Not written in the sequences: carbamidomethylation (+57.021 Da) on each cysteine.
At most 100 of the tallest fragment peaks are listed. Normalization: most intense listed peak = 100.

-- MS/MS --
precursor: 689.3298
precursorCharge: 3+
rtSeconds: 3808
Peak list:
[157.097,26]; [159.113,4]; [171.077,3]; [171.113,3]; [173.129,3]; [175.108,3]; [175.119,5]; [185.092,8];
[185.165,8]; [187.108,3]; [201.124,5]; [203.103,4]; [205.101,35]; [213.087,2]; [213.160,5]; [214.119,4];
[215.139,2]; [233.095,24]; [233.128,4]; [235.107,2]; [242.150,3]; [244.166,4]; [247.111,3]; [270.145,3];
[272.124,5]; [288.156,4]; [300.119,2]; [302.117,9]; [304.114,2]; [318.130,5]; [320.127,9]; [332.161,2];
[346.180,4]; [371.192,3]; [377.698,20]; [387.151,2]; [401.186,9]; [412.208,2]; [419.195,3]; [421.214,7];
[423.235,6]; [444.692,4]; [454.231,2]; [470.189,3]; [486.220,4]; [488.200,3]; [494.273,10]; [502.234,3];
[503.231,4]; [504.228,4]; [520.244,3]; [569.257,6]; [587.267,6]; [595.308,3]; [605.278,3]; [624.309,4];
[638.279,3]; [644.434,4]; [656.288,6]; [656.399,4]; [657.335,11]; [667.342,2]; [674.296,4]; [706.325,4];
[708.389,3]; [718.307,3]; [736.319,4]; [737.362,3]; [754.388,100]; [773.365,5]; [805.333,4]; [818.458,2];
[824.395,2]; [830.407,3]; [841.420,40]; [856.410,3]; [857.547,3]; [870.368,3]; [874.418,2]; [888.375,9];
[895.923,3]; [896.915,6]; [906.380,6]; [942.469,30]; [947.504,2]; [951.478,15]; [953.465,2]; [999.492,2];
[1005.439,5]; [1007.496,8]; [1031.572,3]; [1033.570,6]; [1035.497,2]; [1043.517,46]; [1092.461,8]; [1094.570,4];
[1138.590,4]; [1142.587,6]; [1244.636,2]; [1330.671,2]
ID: TMSVTTDSTVTTSPYAFTR
Confidence: near certain, 99%
Modifications: none
Formula: C88H140N22O33S
Error: +0.1 ppm
From protein: Methylcytosine dioxygenase TET2 (TET2, Q6N021)
Residues the ladder does not order: T1-M2, T6-D7, S8-T9, F17-T18
Peak assignments:
| m/z | ion |
|---|---|
| 754.388 | y6 |
| 1043.517 | y9 |
| 841.420 | y7 |
| 205.101 | a2 |
| 942.469 | y8 |
| 157.097 | int SP-CO |
| 233.095 | b2 |
| 377.698 | y6²⁺ |
| 657.335 | y5 |
| 494.273 | y4 |
| 302.117 | b3-H2O |
| 401.186 | b4-H2O |
| 320.127 | b3 |
| 185.092 | int SP |
| 421.214 | y7²⁺ |
| 1142.587 | y10 |
| 423.235 | y3 |
| 906.380 | b9-H2O |
| 318.130 | int TTD |
| 175.119 | y1 |
| 201.124 | int VT |
| 805.333 | b8-H2O |
| 159.113 | int SV-CO |
| 736.319 | b7 |
| 288.156 | int SVT |
| 203.103 | int TT |
| 173.129 | int VT-CO |
| 419.195 | b4 |
| 502.234 | b5-H2O |
| 520.244 | b5 |
| 187.108 | int SV |
| 718.307 | b7-H2O |
| 175.108 | int TT-CO |
| 737.362 | y6-NH3 |
| 270.145 | int SVT-H2O |
| 332.161 | int PYA |
| 824.395 | y15²⁺ |
| 300.119 | int TTD-H2O |
| 412.208 | y7-H2O²⁺ |
| 1330.671 | y12 |
| 304.114 | int TDS |
| 235.107 | int YA |

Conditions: The analysed material came from Homo sapiens. Conditions of this sample: strain: A549; material: cells; treatment: TNF-alpha; extract: FLAG-TNF receptor complex pull-down, in-gel digestion; method: SILAC labelling; fraction: 1. Enzymatic digestion was performed using trypsin. Peptide fragmentation: HCD.